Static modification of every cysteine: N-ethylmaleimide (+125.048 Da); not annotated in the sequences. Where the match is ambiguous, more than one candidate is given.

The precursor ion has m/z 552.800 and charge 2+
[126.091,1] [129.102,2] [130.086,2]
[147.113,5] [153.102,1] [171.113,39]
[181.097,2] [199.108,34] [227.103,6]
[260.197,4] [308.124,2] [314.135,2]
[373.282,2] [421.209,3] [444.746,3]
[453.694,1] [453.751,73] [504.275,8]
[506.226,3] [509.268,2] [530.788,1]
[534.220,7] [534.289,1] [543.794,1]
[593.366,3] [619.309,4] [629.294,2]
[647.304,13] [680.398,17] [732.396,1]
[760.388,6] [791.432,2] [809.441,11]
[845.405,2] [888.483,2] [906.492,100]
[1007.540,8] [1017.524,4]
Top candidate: PTPESGYIIK
Assignment confidence: 99%
PTMs: none
Elemental formula: C51H81N11O16
Intensity explained: 93%
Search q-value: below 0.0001
Neutral mass: 1103.585 Da
Peptide ends: one end was not made by the enzyme
Explained peaks:
129.102,y1-H2O
130.086,y1-NH3
147.113,y1
171.113,a2
181.097,b2-H2O
199.108,b2
227.103,PE internal
260.197,y2
308.124,SGY internal
314.135,PES internal
373.282,y3
421.209,SGYI internal
444.746,y8-H2O++
453.751,y8++
504.275,y9++
534.220,PESGY internal
543.794,precursor-H2O++
593.366,y5
647.304,PESGYI internal
680.398,y6
791.432,y7-H2O
809.441,y7
845.405,b8
888.483,y8-H2O
906.492,y8
1007.540,y9

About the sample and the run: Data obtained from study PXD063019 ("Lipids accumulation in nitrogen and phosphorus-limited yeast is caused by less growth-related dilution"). Species in the dataset: Yarrowia lipolytica and Rhodotorula toruloides. Experimental condition: strain: IFO0880; material: cells; method: label-free data-dependent acquisition, Orbitrap Fusion Lumos. The digestion used trypsin. The data were collected using HCD fragmentation.